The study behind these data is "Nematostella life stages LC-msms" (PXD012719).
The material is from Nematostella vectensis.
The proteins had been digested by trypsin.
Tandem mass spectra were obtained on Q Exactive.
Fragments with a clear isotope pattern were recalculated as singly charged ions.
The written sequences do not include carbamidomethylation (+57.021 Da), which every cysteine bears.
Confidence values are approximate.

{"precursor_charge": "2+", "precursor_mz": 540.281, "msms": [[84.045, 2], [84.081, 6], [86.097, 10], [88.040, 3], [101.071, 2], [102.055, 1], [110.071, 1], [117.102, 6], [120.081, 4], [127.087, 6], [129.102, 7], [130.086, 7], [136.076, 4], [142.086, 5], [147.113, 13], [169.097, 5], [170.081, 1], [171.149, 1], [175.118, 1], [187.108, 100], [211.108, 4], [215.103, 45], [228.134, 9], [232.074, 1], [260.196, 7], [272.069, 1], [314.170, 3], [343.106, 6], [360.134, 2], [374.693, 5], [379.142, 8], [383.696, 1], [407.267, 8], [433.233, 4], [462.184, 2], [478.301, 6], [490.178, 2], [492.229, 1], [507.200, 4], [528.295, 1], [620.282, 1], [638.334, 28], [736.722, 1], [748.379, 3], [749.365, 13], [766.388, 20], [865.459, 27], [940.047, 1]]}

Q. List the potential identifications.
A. DVVQCAFIK
Probability: 0.99

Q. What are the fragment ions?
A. {"imm Q-NH3": 84.045, "imm K-NH3": 84.081, "imm L/I": 86.097, "a1": 88.040, "imm Q": 101.071, "imm F": 120.081, "y1-H2O": 129.102, "y1-NH3": 130.086, "y1": 147.113, "a2": 187.108, "b2": 215.103, "int(VQ)": 228.134, "int(CA)": 232.074, "y2": 260.196, "b3": 314.170, "int(QCA)": 360.134, "int(CAF)": 379.142, "y6 2+": 383.696, "y3": 407.267, "y7 2+": 433.233, "y4": 478.301, "int(CAFI)": 492.229, "int(QCAF)": 507.200, "y5": 638.334, "y6-NH3": 749.365, "y6": 766.388, "y7": 865.459}

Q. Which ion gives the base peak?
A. Peak m/z 187.108 -> a2: the first 2 residues (DV), charge 1+, minus CO.

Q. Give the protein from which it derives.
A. Malate dehydrogenase (NEMVEDRAFT_v1g248519, A7T1J0), residues 276 to 284; number of other genes with the same peptide: 1.

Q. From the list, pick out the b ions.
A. b2 and b3.

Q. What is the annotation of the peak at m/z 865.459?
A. At m/z 865.459: y7, corresponding to the last 7 residues (VQCAFIK), charge 1+.